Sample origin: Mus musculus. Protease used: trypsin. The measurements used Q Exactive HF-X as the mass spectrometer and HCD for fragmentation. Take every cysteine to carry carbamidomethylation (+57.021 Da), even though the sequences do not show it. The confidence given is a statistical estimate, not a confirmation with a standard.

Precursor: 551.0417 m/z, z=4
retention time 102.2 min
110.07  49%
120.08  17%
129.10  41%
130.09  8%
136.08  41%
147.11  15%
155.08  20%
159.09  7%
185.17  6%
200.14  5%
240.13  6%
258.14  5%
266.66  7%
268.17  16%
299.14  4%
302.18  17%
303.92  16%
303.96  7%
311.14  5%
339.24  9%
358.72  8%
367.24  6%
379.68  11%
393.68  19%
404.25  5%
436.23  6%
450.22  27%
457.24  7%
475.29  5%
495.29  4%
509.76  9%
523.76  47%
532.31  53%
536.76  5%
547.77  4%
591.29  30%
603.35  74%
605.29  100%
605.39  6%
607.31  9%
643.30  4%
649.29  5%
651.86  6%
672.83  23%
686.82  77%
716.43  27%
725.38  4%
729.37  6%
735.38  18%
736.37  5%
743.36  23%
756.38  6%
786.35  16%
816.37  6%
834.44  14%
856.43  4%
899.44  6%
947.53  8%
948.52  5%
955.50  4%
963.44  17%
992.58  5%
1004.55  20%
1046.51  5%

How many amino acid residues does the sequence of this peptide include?
18 amino acid residues.

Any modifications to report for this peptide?
None to report.

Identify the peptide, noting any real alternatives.
DERTFHIFYYLLAGAKEK 99%

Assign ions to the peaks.
110.07 (imm H), 120.08 (imm F), 129.10 (y1-H2O), 130.09 (y1-NH3), 136.08 (imm Y), 147.11 (y1), 200.14 (int(AK)), 258.14 (y2-H2O), 266.66 (y5^2+), 302.18 (y6^2+), 311.14 (int(FY)), 358.72 (y7^2+), 393.68 (b6^2+), 404.25 (y3), 450.22 (b7^2+), 475.29 (y4), 523.76 (b8^2+), 532.31 (y5), 603.35 (y6), 605.29 (b9^2+), 649.29 (b5), 651.86 (y11^2+), 686.82 (b10^2+), 716.43 (y7), 743.36 (b11^2+), 786.35 (b6), 899.44 (b7), 992.58 (y9), 1046.51 (b8)